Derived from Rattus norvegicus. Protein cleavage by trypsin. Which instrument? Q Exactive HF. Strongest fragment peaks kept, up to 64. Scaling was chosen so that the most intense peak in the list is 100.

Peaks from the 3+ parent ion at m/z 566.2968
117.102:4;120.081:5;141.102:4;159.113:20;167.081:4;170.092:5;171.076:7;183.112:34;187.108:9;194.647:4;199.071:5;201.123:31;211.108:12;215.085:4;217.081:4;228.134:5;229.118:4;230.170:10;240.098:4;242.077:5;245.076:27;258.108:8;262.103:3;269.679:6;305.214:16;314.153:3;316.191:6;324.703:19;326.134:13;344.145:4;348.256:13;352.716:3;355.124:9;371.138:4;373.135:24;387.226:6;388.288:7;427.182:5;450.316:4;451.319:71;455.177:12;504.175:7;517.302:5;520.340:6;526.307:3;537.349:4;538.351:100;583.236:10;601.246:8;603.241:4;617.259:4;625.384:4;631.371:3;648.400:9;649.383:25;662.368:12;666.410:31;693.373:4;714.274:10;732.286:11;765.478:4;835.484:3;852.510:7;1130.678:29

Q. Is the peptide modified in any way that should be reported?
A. Yes. Modification entry: a TMTpro tag on K12.

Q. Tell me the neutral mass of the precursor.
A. 1695.869 Da, which is the difference m/z − 1.00728 multiplied by 3.

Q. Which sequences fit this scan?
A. EVDEQMLSVQSK[TMTpro]
Posterior probability: 0.99

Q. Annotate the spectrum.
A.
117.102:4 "n/a";120.081:5 "n/a";141.102:4 "n/a";159.113:20 "SV-CO internal";167.081:4 "n/a";170.092:5 "n/a";171.076:7 "n/a";183.112:34 "n/a";187.108:9 "SV internal";194.647:4 "n/a";199.071:5 "n/a";201.123:31 "a2";211.108:12 "b2-H2O";215.085:4 "n/a";217.081:4 "DE-CO internal";228.134:5 "VQ internal";229.118:4 "b2";230.170:10 "n/a";240.098:4 "EQ-H2O internal";242.077:5 "n/a";245.076:27 "DE internal";258.108:8 "EQ internal";262.103:3 "n/a";269.679:6 "y2^2";305.214:16 "cleaved tag";314.153:3 "n/a";316.191:6 "n/a";324.703:19 "y3-H2O^2";326.134:13 "b3-H2O";344.145:4 "b3";348.256:13 "n/a";352.716:3 "n/a";355.124:9 "DEQ-H2O internal";371.138:4 "n/a";373.135:24 "DEQ internal";387.226:6 "n/a";388.288:7 "n/a";427.182:5 "n/a";450.316:4 "n/a";451.319:71 "y1";455.177:12 "b4-H2O";504.175:7 "DEQM internal";517.302:5 "n/a";520.340:6 "y2-H2O";526.307:3 "n/a";537.349:4 "n/a";538.351:100 "y2";583.236:10 "b5-H2O";601.246:8 "b5";603.241:4 "n/a";617.259:4 "n/a";625.384:4 "n/a";631.371:3 "n/a";648.400:9 "y3-H2O";649.383:25 "y3-NH3";662.368:12 "n/a";666.410:31 "y3";693.373:4 "n/a";714.274:10 "b6-H2O";732.286:11 "b6";765.478:4 "y4";835.484:3 "y5-NH3";852.510:7 "y5";1130.678:29 "n/a"

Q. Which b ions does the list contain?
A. b2, b3, b5 and b6.

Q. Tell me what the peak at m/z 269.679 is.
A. The ion at m/z 269.679 is y2^2, corresponding to the last 2 residues (SK), charge 2+.

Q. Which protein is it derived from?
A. Tubulin beta chain (Tubb4a, A6KQR9), residues 325 to 336.

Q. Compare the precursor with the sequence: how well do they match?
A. A theoretical m/z of 566.2964 puts the error at +0.7 ppm.